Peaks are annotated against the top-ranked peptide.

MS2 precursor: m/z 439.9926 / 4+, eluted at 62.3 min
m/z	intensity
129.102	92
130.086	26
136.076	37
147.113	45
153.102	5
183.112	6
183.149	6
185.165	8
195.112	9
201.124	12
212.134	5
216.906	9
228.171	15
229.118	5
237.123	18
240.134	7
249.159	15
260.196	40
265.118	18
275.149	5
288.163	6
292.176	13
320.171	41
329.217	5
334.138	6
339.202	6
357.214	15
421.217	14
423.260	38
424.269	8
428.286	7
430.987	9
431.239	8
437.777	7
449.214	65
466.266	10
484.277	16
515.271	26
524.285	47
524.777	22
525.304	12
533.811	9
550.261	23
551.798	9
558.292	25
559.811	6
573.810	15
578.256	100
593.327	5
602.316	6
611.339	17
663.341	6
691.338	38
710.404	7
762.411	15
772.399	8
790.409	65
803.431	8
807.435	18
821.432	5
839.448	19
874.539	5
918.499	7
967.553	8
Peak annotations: 578.256: b4+, 129.102: y1-H2O+, 449.214: b3+, 790.409: b6+, 147.113: y1+, 320.171: b2+, 260.196: y2+, 691.338: b5+, 423.260: y3+, 136.076: imm. Y, 130.086: y1-NH3+, 515.271: b8-H2O++, 550.261: a4+, 839.448: y7+, 265.118: internal TY, 237.123: internal TY-CO, 611.339: y5+, 484.277: y8++, 228.171: internal VK, 357.214: internal VKE, 762.411: a6+, 573.810: b9++, 421.217: a3+, 292.176: a2+, 201.124: internal EV-CO, 533.811: y9++, 967.553: y8+, 772.399: b6-H2O+, 918.499: b7+, 710.404: y6+, 339.202: internal VKE-H2O, 663.341: a5+, 821.432: y7-H2O+, 212.134: y3++, 229.118: internal EV, 593.327: y5-H2O+
Matches: {"RYEEIVKEVSTYIK": 0.99}
Error: +0.3 ppm | Explained intensity: 75% | Bond coverage: 11 of 13 | Protein: Elongation factor 1-alpha 1 (Eef1a1, P10126) | Location: 166-179 | Measured neutral mass: 1755.941 Da | Residues whose order the peaks leave open: R1-Y2, S10-T11

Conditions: Organism(s): Mus musculus. Sample conditions: strain: NRAS-mutated mouse melanoma cells; material: cultured melanoma cells; medium: HAM F-12 with 10% fetal bovine serum; extract: anti-ARAF immunoprecipitation, on-bead tryptic digest. Digestion was done with trypsin. Fragmentation: HCD; instrument: Q Exactive HF-X.